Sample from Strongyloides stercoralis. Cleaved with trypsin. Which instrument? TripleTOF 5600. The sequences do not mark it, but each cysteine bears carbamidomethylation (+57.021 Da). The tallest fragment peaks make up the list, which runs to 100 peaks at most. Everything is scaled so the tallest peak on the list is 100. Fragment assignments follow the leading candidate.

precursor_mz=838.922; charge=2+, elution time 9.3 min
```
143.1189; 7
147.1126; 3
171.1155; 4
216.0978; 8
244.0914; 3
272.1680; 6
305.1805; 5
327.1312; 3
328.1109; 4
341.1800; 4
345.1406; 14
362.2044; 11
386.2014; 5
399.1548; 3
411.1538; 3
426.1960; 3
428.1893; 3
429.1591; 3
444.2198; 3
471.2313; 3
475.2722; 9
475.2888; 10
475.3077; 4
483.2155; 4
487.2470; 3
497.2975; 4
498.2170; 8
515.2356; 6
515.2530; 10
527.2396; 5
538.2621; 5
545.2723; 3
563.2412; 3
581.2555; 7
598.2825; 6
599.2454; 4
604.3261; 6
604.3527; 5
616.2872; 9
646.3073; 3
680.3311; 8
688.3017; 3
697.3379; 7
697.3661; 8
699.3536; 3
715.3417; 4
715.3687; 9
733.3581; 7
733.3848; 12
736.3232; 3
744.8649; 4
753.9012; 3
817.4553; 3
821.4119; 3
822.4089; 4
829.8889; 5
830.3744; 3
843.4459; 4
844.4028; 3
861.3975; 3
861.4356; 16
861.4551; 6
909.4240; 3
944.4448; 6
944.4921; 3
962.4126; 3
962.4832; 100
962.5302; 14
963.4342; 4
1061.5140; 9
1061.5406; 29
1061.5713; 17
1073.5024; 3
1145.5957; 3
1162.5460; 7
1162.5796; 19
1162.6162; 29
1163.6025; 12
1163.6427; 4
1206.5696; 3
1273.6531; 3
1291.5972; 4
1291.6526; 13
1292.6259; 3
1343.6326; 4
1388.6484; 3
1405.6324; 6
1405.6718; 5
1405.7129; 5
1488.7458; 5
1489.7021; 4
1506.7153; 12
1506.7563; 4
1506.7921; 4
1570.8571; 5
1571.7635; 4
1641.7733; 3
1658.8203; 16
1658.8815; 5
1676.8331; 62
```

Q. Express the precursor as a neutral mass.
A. Evaluating 2 × (m/z − 1.00728) gives 1675.829 Da.

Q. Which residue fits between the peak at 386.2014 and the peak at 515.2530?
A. Delta = 129.0516; match: glutamate (E) (residue mass 129.0426).

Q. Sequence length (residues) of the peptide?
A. It contains 16 residues.

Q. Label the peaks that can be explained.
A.
| m/z | ion |
|---|---|
| 147.1126 | y1 |
| 305.1805 | y3 |
| 362.2044 | y4 |
| 475.2888 | y5 |
| 604.3261 | y6 |
| 733.3848 | y7 |
| 861.4356 | y8 |
| 962.4832 | y9 |
| 1061.5406 | y10 |
| 1162.5796 | y11 |
| 1291.6526 | y12 |
| 1405.6718 | y13 |
| 1506.7153 | y14 |
| 171.1155 | b2 |
| 386.2014 | b4 |
| 515.2530 | b5 |
| 616.2872 | b6 |
| 715.3687 | b7 |
| 1073.5024 | b10 |
| 844.4028 | y8-NH3 |
| 1388.6484 | y13-NH3 |
| 1488.7458 | y14-H2O |
| 1489.7021 | y14-NH3 |
| 744.8649 | y14-H2O^2 |
| 498.2170 | b5-NH3 |
| 598.2825 | b6-H2O |
| 697.3379 | b7-H2O |
| 143.1189 | a2 |
| 487.2470 | a5 |
| 1676.8331 | parent |
| 216.0978 | TN internal |
| 244.0914 | NE internal |
| 327.1312 | TNE-H2O internal |
| 345.1406 | TNE internal |

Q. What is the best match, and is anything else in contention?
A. AVTNETVTQEELGGTK [99%]

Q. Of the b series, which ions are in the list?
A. b2, b4, b5, b6, b7 and b10.